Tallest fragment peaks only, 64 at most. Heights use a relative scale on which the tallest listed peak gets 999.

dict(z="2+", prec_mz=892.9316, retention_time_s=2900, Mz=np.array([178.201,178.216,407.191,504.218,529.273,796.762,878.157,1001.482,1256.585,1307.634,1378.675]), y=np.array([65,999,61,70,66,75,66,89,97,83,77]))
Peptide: SQAK[GG]PGTPGGTGGPAPQY, probability 60%
Precursor neutral mass: 1783.849 Da
Peak annotations: {"407.191": "y3+", "529.273": "b4+", "1001.482": "y11+", "1256.585": "y14+", "1307.634": "b14+", "1378.675": "b15+"}

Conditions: Source species: Homo sapiens. The sample: strain: HEK293T; material: cells; extract: K-ε-GG ubiquitin remnant peptide enrichment. enzyme=trypsin. The instrument was Orbitrap Fusion Lumos, and the fragmentation method was HCD.